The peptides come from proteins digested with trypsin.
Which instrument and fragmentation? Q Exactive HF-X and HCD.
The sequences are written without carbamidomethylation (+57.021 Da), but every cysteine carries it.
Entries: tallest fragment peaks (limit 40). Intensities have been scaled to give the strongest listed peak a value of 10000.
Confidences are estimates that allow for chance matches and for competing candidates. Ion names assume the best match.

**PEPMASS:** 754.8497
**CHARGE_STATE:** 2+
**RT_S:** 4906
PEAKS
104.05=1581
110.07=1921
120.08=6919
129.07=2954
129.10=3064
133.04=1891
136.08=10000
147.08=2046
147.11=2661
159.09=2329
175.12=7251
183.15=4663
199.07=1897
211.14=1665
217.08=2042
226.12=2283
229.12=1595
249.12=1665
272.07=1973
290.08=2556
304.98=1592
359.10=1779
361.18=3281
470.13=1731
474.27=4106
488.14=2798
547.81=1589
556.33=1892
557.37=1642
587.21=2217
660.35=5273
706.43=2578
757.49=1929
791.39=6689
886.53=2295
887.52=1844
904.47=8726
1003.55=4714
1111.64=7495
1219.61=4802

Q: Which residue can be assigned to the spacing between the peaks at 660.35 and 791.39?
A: The residue matching the gap of 131.04 is methionine (M), residue mass 131.04.

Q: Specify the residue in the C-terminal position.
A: Arginine (R)

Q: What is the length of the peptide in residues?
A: 12 residues.

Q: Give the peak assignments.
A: {"104.05": "immonium M", "133.04": "immonium C(cam)", "159.09": "immonium W", "175.12": "y1", "199.07": "int SE-H2O", "217.08": "int SE", "229.12": "int EV", "272.07": "b2-H2O", "290.08": "b2", "359.10": "b3-H2O", "361.18": "y3", "474.27": "y4", "488.14": "b4-H2O", "587.21": "b5-H2O", "660.35": "y5", "791.39": "y6", "904.47": "y7", "1003.55": "y8", "1219.61": "y10"}

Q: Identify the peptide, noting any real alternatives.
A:
  ECSEVLMWIADR	near certain

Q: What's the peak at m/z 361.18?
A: Peak m/z 361.18 -> y3: the last 3 residues (ADR), charge 1+.

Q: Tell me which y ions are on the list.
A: y1, y3, y4, y5, y6, y7, y8 and y10.